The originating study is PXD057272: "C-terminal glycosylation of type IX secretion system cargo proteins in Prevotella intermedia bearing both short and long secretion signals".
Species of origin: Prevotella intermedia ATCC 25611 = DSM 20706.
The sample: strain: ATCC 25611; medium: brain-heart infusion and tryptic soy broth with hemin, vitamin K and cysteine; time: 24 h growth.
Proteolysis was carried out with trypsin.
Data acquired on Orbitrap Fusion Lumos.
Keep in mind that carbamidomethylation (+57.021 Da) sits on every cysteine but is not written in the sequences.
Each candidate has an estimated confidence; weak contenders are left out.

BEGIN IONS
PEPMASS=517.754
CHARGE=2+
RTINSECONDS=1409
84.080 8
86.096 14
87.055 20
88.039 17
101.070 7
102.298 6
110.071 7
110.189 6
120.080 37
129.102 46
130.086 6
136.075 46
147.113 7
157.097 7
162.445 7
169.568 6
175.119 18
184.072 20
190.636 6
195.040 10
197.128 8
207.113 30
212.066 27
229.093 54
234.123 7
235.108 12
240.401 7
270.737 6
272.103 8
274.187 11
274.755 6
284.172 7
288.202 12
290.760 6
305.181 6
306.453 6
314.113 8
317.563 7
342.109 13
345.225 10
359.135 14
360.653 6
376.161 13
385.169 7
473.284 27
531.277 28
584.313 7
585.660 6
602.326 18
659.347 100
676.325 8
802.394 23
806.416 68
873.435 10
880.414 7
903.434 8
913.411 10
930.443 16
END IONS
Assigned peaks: 87.06: a1 | 101.07: Imm-Q | 120.08: Imm-F | 175.12: y1 | 212.07: b2-NH3 | 229.09: b2 | 274.19: y2 | 345.23: y3 | 359.14: b3-NH3 | 376.16: b3 | 473.28: y4 | 584.31: y5-H2O | 602.33: y5 | 659.35: y6 | 806.42: y7 | 903.43: y8-NH3
Peptide: NNFGEQAVR, almost certain, 99%
PTMs: none; Molecular formula: C43H67N15O15; Share of listed intensity explained: 47%; Bonds covered: 7 of 8; Order not shown by the fragments: none
Apparently also in the isolation window: YAGVDPETGK (2+), giving 147.11: y1 | 235.11: b2 | 305.18: y3 | 531.28: y5 | 802.39: y8 | 873.44: y9